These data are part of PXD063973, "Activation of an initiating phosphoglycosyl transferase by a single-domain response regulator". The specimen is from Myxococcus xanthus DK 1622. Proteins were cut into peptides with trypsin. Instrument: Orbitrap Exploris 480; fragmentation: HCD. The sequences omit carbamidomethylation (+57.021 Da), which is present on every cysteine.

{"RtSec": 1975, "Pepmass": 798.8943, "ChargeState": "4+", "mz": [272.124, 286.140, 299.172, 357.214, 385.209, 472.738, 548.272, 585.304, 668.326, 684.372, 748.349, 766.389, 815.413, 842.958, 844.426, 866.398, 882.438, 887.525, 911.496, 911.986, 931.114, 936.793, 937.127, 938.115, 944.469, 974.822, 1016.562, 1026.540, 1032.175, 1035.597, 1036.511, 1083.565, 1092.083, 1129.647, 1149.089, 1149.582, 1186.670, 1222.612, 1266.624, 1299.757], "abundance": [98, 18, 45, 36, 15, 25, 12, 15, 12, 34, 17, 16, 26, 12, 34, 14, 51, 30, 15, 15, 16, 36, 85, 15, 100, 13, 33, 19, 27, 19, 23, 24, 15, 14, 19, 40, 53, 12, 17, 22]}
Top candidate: VGDLYNSFMDTQHIESLGLKPVSDELER 0.90
Monoisotopic mass: 3191.5445 Da; Bonds covered: 13 of 27; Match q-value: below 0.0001; Source protein: Peptidase, M13 (Neprilysin) family (MXAN_3160, Q1D7L0); Position in protein: 130-157
Assignments:
b3 272.12
internal GDL 286.14
a4 357.21
b4 385.21
y8²⁺ 472.74
b5 548.27
y18³⁺ 684.37
y6 748.35
y20³⁺ 766.39
y21³⁺ 815.41
y15²⁺ 842.96
y22³⁺ 844.43
y23³⁺ 882.44
y16²⁺ 911.50
y24³⁺ 936.79
y24³⁺+i 937.13
y8 944.47
y19²⁺ 1083.57
y20²⁺ 1149.09
y20²⁺+i 1149.58
y21²⁺ 1222.61
b23²⁺ 1266.62
Probably co-isolated: GIQLGLEGSGVELVVK [z=2] - b3 299.17, y9 887.53, y10 1016.56, y11 1129.65, y12 1186.67, y13 1299.76